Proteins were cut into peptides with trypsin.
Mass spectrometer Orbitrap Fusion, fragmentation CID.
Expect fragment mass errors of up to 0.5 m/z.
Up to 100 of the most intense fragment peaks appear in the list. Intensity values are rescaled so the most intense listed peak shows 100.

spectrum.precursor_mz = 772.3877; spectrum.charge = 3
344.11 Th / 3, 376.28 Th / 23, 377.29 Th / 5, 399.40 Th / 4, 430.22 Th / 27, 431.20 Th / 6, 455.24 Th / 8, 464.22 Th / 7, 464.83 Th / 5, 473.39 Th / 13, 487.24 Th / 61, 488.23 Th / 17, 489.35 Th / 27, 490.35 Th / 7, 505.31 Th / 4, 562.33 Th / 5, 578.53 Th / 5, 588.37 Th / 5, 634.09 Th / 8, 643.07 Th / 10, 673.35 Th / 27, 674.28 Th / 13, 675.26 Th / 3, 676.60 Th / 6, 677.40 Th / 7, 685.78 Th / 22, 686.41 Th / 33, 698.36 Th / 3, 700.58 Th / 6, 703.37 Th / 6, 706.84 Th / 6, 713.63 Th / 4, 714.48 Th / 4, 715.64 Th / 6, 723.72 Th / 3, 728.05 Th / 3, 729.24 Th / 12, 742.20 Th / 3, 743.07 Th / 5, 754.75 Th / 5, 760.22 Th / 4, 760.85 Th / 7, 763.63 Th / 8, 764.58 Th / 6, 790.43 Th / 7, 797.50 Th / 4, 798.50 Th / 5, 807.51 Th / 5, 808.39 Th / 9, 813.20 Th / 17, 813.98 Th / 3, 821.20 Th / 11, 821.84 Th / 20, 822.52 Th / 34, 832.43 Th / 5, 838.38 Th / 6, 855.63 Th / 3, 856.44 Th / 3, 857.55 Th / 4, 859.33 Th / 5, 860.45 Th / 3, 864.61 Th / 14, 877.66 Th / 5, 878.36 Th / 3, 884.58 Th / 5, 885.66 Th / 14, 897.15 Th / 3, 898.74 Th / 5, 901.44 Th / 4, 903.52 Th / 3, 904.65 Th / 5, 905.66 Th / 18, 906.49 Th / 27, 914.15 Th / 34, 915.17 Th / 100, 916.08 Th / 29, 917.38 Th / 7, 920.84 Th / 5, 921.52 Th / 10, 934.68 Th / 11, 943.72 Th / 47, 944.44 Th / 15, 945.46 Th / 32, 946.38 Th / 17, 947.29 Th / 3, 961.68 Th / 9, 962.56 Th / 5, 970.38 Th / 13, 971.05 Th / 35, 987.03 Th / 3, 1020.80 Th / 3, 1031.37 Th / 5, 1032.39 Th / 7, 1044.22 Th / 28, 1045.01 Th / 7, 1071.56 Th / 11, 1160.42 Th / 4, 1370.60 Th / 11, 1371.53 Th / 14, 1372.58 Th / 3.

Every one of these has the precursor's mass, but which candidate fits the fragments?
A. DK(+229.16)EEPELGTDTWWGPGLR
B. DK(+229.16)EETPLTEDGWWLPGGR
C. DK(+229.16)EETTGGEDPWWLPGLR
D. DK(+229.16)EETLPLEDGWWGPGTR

Final answer: D, DK(+229.16)EETLPLEDGWWGPGTR. How many b and y ions match? 5 for A, 7 for B, 7 for C and 23 for D.

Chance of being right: 99%
What each peak is:
430.22 → y4
487.24 → y5
673.35 → y6
859.33 → y7
1031.37 → y9
1160.42 → y10
1370.60 → y12
685.78 → y12(2+)
857.55 → y15(2+)
832.43 → b5
945.46 → b6
643.07 → b9(2+)
729.24 → b11(2+)
821.84 → b12(2+)
915.17 → b13(2+)
943.72 → b14(2+)
455.24 → b2-H2O
934.68 → b14-H2O(2+)
473.39 → b6(2+) or b2
431.20 → y4 13C
488.23 → y5 13C
674.28 → y6 13C
860.45 → y7 13C
946.38 → b6 13C